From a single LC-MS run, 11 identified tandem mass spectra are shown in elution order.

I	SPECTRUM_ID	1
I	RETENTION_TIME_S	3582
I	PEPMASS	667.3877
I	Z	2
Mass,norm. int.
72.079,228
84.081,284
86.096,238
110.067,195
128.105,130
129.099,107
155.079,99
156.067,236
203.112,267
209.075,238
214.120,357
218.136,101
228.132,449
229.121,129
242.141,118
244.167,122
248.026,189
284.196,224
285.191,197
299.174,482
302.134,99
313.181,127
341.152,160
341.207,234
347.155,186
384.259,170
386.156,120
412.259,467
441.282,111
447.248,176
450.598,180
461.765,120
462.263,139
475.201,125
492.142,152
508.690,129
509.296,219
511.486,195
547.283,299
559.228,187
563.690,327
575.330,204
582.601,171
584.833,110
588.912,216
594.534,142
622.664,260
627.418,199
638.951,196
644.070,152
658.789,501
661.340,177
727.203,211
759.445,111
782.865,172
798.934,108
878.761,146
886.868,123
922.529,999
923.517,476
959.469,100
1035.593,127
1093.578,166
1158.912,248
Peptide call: VAGAIPIHPGFVR - good, 85%
Mods: none; Chemical formula: C63H100N18O14; Precursor mass error: -4.3 ppm; Share of listed intensity explained: 27%; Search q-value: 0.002
Fragment assignments: y5 575.330, y8 922.529, y8^2 461.765, y9 1035.593, b3 228.132, b4 299.174, b5 412.259, b8 759.445, a5 384.259, imm(V) 72.079, imm(L/I) 86.096, y8^2 M+1 462.263

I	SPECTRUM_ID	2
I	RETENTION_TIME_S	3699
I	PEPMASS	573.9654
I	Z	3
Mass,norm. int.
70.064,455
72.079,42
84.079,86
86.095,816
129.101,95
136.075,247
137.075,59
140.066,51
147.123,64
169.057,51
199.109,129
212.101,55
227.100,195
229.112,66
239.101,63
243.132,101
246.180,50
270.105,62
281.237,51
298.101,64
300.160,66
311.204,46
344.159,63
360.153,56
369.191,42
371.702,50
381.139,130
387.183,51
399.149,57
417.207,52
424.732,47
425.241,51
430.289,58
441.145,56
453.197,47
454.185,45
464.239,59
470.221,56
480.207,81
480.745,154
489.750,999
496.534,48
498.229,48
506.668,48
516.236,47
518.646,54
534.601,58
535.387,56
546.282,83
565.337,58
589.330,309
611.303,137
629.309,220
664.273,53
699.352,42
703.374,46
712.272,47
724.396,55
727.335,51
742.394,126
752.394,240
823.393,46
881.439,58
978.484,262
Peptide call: EGETVLLPEYGGTQVK - good, 90%
Mods: none; Chemical formula: C76H122N18O27; Precursor mass error: +1.0 ppm; Share of listed intensity explained: 63%; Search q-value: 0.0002
Fragment assignments: y2 246.180, y6 589.330, y7 752.394, y8 881.439, y9 978.484, y9^2 489.750, y10^2 546.282, b5 516.236, b6 629.309, b7 742.394, y1-H2O 129.101, y9-H2O^2 480.745, b3-H2O 298.101, b4-H2O 399.149, b5-H2O 498.229, b6-H2O 611.303, b7-H2O 724.396, imm(P) 70.064, imm(V) 72.079, imm(L/I) 86.095, imm(Y) 136.075

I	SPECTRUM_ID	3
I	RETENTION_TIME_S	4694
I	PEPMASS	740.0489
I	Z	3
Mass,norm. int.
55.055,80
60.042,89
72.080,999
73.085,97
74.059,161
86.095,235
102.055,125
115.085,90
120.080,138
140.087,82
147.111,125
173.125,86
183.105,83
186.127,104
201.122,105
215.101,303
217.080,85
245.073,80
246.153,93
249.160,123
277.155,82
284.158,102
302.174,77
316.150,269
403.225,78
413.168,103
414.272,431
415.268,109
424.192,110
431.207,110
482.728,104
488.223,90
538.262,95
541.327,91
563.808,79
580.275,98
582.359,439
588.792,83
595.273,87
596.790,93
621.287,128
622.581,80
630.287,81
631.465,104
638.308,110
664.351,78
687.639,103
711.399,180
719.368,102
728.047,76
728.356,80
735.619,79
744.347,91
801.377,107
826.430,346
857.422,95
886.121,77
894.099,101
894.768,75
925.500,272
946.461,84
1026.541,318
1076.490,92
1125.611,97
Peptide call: VDTNSNLFTTVTVDEPAPGLK - firm, 99%
Mods: none; Chemical formula: C97H156N24O35; Precursor mass error: +3.8 ppm; Share of listed intensity explained: 57%; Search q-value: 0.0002
Fragment assignments: y1 147.111, y1^2 74.059, y4 414.272, y6 582.359, y7 711.399, y8 826.430, y9 925.500, y10 1026.541, y11 1125.611, y13^2 664.351, b2 215.101, b3 316.150, b7 744.347, b4-NH3 413.168, b10-NH3 1076.490, internal TV 201.122, internal DT 217.080, internal DE 245.073, imm(V) 72.080, imm(L/I) 86.095, imm(E) 102.055, imm(F) 120.080

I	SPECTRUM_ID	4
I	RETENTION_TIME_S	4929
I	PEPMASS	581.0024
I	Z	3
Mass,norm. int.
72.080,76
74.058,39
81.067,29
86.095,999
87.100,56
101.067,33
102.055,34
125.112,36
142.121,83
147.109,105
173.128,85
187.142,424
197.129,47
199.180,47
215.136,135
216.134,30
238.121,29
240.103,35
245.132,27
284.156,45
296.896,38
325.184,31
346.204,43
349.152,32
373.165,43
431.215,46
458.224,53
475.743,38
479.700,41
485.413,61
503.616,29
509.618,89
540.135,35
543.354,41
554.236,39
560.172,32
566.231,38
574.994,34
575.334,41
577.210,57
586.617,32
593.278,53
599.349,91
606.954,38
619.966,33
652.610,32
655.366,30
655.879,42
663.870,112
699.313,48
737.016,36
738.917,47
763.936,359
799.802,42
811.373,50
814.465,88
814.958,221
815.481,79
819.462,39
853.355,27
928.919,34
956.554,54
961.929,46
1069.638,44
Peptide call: ITSLEQIYLHSLPVK - firm, 99%
Mods: none; Chemical formula: C81H133N19O23; Precursor mass error: +1.8 ppm; Share of listed intensity explained: 57%; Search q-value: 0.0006
Fragment assignments: y5 543.354, y8 956.554, y9 1069.638, y10^2 599.349, y11^2 663.870, y13^2 763.936, y14^2 814.465, b2 215.136, y11-NH3^2 655.366, b2-H2O 197.129, b3-H2O 284.156, a2 187.142, prec-H2O^3 574.994, prec-NH3^3 575.334, internal TSLE 431.215, internal SLEQ 458.224, imm(V) 72.080, imm(L/I) 86.095, imm(E) 102.055, imm(L/I) M+1 87.100

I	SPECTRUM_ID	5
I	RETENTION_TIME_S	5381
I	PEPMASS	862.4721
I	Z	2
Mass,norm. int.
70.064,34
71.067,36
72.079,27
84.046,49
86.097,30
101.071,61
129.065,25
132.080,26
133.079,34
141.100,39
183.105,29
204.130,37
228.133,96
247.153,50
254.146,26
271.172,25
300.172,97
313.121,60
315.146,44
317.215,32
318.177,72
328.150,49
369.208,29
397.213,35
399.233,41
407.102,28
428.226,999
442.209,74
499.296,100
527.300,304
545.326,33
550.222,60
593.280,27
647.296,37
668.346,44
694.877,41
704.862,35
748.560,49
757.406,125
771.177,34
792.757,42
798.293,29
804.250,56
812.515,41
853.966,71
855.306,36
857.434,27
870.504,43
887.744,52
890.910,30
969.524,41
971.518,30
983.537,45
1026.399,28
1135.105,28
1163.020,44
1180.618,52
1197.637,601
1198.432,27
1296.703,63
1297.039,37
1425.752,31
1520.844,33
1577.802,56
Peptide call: LWQVPETLPDEVLGK - firm, 99%
Mods: none; Chemical formula: C80H126N18O24; Precursor mass error: +6.0 ppm; Share of listed intensity explained: 61%; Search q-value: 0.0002
Fragment assignments: y3 317.215, y5 545.326, y7 757.406, y8 870.504, y11 1197.637, y12 1296.703, b2 300.172, b3 428.226, b4 527.300, b14 1577.802, y11-NH3 1180.618, prec-NH3^2 853.966, internal QV 228.133, internal WQ 315.146, internal PET 328.150, imm(P) 70.064, imm(V) 72.079, imm(L/I) 86.097, imm(Q) 101.071

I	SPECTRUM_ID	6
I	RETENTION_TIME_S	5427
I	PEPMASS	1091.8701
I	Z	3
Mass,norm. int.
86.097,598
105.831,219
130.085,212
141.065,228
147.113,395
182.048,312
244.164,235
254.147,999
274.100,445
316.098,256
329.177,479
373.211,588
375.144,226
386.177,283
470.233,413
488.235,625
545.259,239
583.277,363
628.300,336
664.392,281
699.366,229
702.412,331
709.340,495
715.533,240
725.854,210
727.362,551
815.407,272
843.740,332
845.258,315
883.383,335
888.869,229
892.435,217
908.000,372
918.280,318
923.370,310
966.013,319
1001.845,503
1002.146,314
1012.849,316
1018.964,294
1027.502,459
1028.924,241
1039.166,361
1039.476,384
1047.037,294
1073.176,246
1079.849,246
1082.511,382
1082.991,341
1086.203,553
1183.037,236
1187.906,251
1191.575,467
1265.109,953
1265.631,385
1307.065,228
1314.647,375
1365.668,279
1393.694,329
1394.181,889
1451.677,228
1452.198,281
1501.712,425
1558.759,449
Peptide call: GTLTDGTVFDSSYDRNDPIQFELGTGQVIK - good, 90%
Mods: none; Chemical formula: C143H221N37O51; Precursor mass error: +1.5 ppm; Share of listed intensity explained: 45%; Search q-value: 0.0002
Fragment assignments: y1 147.113, y4^2 244.164, y7 702.412, y16^2 908.000, y18^2 1047.037, y21^2 1191.575, y22^2 1265.109, y23^2 1314.647, y25^2 1393.694, y27^2 1501.712, b4 373.211, b5 488.235, b6 545.259, b9 892.435, y1-NH3 130.085, b2-H2O 141.065, b3-H2O 254.147, b5-H2O 470.233, b7-H2O 628.300, b8-H2O 727.362, b19-H2O^2 1018.964, b20-H2O^2 1082.991, prec-NH3^3 1086.203, internal DRN 386.177, imm(L/I) 86.097

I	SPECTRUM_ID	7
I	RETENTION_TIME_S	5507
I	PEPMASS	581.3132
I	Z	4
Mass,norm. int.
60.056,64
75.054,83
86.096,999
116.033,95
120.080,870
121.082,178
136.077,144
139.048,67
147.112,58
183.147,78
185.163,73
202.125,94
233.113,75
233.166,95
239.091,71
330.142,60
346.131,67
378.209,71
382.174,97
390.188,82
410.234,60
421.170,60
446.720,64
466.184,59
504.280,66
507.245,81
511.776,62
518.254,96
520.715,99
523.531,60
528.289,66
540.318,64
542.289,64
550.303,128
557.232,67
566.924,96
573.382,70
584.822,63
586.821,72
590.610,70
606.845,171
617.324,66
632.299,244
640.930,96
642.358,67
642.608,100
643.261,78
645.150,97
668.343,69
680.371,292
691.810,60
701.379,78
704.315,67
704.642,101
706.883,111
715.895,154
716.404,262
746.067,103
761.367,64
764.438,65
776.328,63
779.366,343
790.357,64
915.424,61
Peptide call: RPNKPIETYLFALFNENQK - good, 90%
Mods: none; Chemical formula: C107H164N28O30; Precursor mass error: +3.0 ppm; Share of listed intensity explained: 53%; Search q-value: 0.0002
Fragment assignments: y1 147.112, y4 518.254, y5 632.299, y6 779.366, y6^2 390.188, y18^4 542.289, b9^2 550.303, b10^2 606.845, b11^2 680.371, b12^2 715.895, y6-H2O 761.367, b12-H2O^2 706.883, internal IETY 507.245, imm(L/I) 86.096, imm(F) 120.080, imm(Y) 136.077, imm(F) M+1 121.082

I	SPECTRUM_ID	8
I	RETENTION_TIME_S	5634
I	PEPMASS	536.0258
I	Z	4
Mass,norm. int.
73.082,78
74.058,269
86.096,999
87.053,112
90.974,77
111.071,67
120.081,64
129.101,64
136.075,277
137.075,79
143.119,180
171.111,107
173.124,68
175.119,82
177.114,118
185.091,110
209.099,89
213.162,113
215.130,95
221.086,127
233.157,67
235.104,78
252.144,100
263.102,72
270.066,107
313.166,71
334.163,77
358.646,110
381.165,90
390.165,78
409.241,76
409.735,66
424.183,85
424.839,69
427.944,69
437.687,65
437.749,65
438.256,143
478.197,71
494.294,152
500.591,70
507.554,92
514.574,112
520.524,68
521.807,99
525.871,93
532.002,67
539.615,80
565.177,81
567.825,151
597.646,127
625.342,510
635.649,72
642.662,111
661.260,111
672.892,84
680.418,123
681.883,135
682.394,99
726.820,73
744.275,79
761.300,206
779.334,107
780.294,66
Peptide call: YGLDDNTLDFIGHAIALHR - good, 90%
Mods: none; Chemical formula: C96H145N27O29; Precursor mass error: +1.8 ppm; Share of listed intensity explained: 37%; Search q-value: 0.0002
Fragment assignments: y1 175.119, y6 680.418, y7^2 409.241, y8^2 437.749, y9^2 494.294, y10^2 567.825, y11^2 625.342, y12^2 681.883, b7-H2O 761.300, imm(L/I) 86.096, imm(F) 120.081, imm(Y) 136.075

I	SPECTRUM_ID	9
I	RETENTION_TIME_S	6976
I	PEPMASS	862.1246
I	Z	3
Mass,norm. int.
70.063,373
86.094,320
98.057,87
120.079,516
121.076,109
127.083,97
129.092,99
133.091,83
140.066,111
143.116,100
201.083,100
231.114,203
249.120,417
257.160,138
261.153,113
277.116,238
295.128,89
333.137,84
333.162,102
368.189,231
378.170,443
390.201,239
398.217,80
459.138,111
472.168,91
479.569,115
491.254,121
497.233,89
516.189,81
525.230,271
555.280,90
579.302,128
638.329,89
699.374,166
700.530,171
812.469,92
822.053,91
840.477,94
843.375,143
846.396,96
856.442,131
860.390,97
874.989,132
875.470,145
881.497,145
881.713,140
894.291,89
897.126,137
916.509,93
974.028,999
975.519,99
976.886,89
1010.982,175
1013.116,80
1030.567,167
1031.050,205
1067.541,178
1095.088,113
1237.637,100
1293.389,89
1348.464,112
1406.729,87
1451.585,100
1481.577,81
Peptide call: FTFELPTPTSILGLPIGQHISC[Carbamidomethyl]R - good, 90%
Mods: carbamidomethylation on C22; Chemical formula: C118H186N30O33S; Precursor mass error: +0.0 ppm; Share of listed intensity explained: 45%; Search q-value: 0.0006
Fragment assignments: y9 1067.541, y11 1237.637, y16^2 874.989, y18^2 974.028, y19^2 1030.567, y20^2 1095.088, b2 249.120, b4 525.230, b5 638.329, y17-H2O^2 916.509, b2-H2O 231.114, prec-NH3^3 856.442, internal FE 277.116, internal FEL 390.201, imm(P) 70.063, imm(L/I) 86.094, imm(F) 120.079

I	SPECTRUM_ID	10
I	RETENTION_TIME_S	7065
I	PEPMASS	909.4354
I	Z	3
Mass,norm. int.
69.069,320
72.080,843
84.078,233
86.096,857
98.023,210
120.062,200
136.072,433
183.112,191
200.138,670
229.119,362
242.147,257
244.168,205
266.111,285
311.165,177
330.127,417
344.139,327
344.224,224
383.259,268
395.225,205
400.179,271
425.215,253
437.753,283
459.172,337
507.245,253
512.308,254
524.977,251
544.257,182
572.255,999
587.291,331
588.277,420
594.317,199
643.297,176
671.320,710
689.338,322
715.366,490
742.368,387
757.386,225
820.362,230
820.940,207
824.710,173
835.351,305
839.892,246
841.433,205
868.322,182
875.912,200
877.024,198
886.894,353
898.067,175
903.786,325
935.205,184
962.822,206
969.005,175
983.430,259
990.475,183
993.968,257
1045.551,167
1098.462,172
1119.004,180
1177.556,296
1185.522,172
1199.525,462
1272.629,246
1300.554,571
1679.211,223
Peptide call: NDVELVAVNDPFITTDYMTYMFK - good, 90%
Mods: none; Chemical formula: C124H184N26O39S2; Precursor mass error: +6.9 ppm; Share of listed intensity explained: 31%; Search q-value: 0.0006
Fragment assignments: y3 425.215, y4 588.277, y5 689.338, y6 820.362, y7 983.430, y8 1098.462, y9 1199.525, y10 1300.554, y14^2 886.894, y5-H2O 671.320, internal AVND 400.179, imm(V) 72.080, imm(L/I) 86.096, imm(Y) 136.072

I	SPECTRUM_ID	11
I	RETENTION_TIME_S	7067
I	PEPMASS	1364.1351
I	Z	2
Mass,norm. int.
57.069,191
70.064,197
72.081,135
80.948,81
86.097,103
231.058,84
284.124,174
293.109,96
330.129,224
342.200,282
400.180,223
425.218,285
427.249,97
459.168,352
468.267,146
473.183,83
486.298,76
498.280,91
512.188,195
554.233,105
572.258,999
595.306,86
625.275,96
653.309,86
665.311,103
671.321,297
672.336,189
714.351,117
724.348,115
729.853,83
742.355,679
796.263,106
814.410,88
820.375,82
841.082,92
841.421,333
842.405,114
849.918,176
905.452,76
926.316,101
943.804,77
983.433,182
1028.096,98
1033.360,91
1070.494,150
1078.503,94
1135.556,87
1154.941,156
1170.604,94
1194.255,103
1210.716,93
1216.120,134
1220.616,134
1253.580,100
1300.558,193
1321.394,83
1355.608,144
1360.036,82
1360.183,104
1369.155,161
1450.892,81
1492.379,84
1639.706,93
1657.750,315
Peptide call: DDVELVAVNDPFITTDYMTYMFK - firm, 99%
Mods: none; Chemical formula: C124H183N25O40S2; Precursor mass error: +2.2 ppm; Share of listed intensity explained: 56%; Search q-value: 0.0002
Fragment assignments: y3 425.218, y6 820.375, y7 983.433, y10 1300.558, y13 1657.750, y18^2 1078.503, b2 231.058, b3 330.129, b4 459.168, b5 572.258, b6 671.321, b7 742.355, b8 841.421, b10 1070.494, b5-H2O 554.233, b6-H2O 653.309, b7-H2O 724.348, prec-NH3^2 1355.608, internal VEL 342.200, internal AVND 400.180, imm(P) 70.064, imm(V) 72.081, imm(L/I) 86.097

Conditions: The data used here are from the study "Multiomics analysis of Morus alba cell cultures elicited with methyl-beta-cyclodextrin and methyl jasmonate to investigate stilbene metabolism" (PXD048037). The sample was prepared from Morus alba. Experimental condition: material: suspension culture cells; extract: total protein, phenol extraction, tryptic digest. Proteins were cut into peptides with trypsin. The instrument in this experiment was 6550 iFunnel Q-TOF LC/MS; ions were fragmented by CID.